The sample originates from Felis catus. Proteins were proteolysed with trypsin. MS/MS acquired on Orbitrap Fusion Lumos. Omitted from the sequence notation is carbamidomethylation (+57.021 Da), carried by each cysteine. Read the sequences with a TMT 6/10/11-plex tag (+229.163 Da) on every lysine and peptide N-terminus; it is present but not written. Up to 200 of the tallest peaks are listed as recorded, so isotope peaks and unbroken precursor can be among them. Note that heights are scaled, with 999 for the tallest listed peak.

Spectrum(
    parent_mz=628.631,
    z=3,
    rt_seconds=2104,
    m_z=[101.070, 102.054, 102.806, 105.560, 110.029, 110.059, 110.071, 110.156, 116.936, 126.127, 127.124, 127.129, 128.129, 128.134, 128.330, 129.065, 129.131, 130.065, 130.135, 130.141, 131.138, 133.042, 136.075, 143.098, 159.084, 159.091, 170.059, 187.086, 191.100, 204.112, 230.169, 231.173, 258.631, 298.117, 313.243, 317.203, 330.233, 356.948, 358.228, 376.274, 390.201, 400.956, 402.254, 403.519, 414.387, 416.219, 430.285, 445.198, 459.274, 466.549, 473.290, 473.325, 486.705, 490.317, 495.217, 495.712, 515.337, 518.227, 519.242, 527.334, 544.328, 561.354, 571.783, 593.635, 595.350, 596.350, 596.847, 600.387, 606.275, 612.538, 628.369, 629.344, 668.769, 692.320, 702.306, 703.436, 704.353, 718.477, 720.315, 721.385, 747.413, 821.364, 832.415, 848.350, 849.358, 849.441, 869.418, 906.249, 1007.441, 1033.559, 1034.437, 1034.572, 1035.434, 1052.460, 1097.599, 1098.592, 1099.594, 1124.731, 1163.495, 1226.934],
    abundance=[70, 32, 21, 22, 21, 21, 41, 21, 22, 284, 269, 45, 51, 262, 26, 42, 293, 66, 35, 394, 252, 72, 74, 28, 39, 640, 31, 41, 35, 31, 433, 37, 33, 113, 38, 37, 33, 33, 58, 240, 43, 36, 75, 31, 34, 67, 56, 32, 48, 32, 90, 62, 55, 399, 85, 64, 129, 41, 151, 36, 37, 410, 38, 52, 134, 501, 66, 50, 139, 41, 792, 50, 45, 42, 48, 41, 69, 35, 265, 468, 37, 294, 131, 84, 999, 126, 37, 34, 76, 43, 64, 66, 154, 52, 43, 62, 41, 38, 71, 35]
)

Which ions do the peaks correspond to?
m/z 376.274: y1
m/z 490.317: y2
m/z 561.354: y3
m/z 721.385: y4
m/z 849.441: y5
m/z 390.201: b1
m/z 519.242: b2
m/z 606.275: b3
m/z 720.315: b4
m/z 849.358: b5
m/z 1035.434: b6
m/z 1163.495: b7
m/z 473.290: y2-NH3
m/z 544.328: y3-NH3
m/z 704.353: y4-NH3
m/z 832.415: y5-NH3
m/z 702.306: b4-H2O
m/z 692.320: a4
m/z 821.364: a5
m/z 1007.441: a6
m/z 101.070: imm(Q)
m/z 102.054: imm(E)
m/z 133.042: imm(C(cam))
m/z 159.091: imm(W)
m/z 230.169: tag ion
m/z 126.127: reporter
m/z 127.124: reporter
m/z 127.129: reporter
m/z 128.129: reporter
m/z 128.134: reporter
m/z 129.131: reporter
m/z 130.135: reporter
m/z 130.141: reporter
m/z 131.138: reporter
m/z 231.173: tag ion isotope

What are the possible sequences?
CESNEWQCANK
Estimated confidence: 0.99
Competing matches: none close

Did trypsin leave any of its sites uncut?
None present.

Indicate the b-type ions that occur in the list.
b1, b2, b3, b4, b5, b6 and b7.

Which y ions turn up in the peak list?
y1, y2, y3, y4 and y5.

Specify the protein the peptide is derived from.
EGF-like domain-containing protein (LRP2, A0ABI8A380), residues 3594 to 3604.